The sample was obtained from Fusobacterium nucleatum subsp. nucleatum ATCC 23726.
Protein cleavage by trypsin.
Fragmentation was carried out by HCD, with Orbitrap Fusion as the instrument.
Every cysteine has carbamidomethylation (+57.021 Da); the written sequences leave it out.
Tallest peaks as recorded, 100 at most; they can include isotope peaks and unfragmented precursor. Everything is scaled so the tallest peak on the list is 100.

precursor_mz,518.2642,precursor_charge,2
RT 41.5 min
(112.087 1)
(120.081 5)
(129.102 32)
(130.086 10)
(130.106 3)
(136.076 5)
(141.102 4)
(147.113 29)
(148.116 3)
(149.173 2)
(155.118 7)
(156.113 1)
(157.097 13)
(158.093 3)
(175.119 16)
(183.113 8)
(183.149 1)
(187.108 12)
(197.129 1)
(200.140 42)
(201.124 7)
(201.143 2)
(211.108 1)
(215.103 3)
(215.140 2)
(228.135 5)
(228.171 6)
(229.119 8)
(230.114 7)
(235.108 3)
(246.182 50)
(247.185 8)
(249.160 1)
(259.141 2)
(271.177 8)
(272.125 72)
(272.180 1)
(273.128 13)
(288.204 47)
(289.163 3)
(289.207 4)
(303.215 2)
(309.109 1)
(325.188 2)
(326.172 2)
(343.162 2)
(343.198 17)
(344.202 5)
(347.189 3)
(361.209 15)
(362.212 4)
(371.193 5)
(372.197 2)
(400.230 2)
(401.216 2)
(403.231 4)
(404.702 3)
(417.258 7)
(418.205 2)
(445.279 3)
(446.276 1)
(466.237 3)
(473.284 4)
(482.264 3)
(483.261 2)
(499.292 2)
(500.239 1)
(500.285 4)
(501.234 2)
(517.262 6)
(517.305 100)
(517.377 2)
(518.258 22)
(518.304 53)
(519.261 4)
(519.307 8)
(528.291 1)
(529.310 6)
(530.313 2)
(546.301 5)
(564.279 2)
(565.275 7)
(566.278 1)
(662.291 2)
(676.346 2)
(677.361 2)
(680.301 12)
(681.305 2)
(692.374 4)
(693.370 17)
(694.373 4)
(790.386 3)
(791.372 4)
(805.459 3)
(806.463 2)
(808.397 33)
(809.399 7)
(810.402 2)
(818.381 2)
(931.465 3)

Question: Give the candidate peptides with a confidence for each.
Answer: NIDFENRK (0.99)

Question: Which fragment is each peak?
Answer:
imm(R-17): 112.087
imm(F): 120.081
y1-18: 129.102
y1-17: 130.086
y1-18 iso1: 130.106
y1: 147.113
y1 iso1: 148.116
a2: 200.140
a2 iso1: 201.143
b2-17: 211.108
b2: 228.135
y2: 303.215
b3: 343.162
y5(2+): 347.189
y3-17: 400.230
y6(2+): 404.702
y3: 417.258
y4-18: 528.291
y4: 546.301
y5-17: 676.346
y5: 693.370
y5 iso1: 694.373
y6-18: 790.386
y6-17: 791.372
y6: 808.397
y6 iso1: 809.399
y6 iso2: 810.402